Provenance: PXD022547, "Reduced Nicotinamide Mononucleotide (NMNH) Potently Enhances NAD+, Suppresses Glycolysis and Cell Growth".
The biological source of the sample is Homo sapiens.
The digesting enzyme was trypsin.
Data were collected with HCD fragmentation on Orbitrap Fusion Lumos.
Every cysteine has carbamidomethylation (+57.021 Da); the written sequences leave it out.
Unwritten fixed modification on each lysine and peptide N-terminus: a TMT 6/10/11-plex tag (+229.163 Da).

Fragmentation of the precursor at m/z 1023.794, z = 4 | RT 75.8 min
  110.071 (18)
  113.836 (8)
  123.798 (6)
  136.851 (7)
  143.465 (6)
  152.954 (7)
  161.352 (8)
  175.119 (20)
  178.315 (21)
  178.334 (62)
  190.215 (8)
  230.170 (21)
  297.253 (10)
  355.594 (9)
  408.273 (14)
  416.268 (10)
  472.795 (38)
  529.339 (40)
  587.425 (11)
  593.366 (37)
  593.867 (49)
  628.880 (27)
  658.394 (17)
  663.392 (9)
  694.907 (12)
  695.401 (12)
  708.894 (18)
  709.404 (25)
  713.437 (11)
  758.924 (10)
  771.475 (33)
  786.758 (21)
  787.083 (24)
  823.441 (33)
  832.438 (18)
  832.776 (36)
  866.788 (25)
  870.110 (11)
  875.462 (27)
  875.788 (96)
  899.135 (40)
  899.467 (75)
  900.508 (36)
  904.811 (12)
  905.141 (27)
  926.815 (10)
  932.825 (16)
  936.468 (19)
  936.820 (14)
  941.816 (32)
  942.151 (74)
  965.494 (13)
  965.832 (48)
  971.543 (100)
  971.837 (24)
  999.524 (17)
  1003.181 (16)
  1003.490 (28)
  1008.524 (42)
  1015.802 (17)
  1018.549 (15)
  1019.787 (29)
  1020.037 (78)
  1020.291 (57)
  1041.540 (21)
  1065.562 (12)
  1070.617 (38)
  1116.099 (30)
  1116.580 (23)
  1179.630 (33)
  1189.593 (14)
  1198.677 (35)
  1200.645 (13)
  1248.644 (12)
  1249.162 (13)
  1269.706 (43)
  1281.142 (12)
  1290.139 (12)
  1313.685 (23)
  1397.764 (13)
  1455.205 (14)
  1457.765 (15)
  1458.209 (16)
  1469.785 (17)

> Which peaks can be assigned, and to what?
971.543 = y8; 899.467 = b19 3+ 13C; 942.151 = b20 3+ 13C; 593.867 = b6 2+ 13C; 1269.706 = y11; 899.135 = b19 3+; 529.339 = y4; 1070.617 = y9; 472.795 = b4 2+; 593.366 = b6 2+; 900.508 = y7; 832.776 = b17 3+ 13C; 1198.677 = y10; 1179.630 = b16 2+; 771.475 = y6; 941.816 = b20 3+; 628.880 = b7 2+; 875.462 = b18 3+; 230.170 = cleaved tag; 786.758 = b16 3+; 175.119 = y1; 832.438 = b17 3+; 708.894 = b8 2+; 110.071 = imm. H; 658.394 = y5; 408.273 = b3 2+; 965.494 = b21 3+; 1397.764 = y12; 587.425 = b1; 416.268 = y3

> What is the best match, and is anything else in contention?
1. KVEELQACVETARQEQHEAQAQVAELELQLR	99%

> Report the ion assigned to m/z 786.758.
m/z 786.758: b16 3+, the first 16 residues (KVEELQACVETARQEQ), charge 3+.